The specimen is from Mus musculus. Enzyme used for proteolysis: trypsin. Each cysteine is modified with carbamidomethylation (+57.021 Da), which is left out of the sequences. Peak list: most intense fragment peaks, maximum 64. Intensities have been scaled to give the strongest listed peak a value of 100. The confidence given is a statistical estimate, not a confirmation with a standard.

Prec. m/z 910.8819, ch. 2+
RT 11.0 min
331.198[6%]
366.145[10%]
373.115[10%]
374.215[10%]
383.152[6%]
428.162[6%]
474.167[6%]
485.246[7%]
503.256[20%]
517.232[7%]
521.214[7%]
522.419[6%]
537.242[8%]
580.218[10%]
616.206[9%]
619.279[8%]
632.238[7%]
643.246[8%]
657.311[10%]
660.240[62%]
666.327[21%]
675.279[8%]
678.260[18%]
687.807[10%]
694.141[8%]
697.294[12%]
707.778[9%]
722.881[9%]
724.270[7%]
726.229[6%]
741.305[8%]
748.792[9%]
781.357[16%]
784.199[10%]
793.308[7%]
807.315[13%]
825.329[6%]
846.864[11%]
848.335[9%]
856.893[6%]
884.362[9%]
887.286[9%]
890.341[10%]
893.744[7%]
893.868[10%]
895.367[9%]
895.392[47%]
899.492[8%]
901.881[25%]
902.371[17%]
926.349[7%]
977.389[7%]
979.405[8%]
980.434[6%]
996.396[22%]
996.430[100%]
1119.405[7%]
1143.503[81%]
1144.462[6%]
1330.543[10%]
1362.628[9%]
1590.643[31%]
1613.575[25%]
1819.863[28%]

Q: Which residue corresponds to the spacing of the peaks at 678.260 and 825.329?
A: The residue mass of phenylalanine (F) is 147.068, which matches the gap of 147.069.

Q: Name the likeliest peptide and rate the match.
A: ETCTWFTDNYEQAR
P(correct): 98%
Runners-up: n/a

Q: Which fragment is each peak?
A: 373.12 (b3-H2O) | 374.22 (y3) | 474.17 (b4-H2O) | 485.25 (y4-H2O) | 503.26 (y4) | 660.24 (b5-H2O) | 666.33 (y5) | 678.26 (b5) | 807.32 (b6-H2O) | 825.33 (b6) | 895.39 (y7) | 901.88 (precursor-H2O++) | 902.37 (precursor-NH3++) | 979.41 (y8-NH3) | 996.43 (y8) | 1143.50 (y9) | 1590.64 (y12)

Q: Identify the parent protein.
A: GDP-L-fucose synthase (Gfus, P23591), residues 307 to 320.

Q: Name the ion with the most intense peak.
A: The signal at m/z 996.430 corresponds to y8, namely the last 8 residues (TDNYEQAR), charge 1+.

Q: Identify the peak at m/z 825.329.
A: The peak at m/z 825.329 belongs to b6, i.e. the first 6 residues (ETCTWF), charge 1+.

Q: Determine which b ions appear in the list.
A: b5 and b6.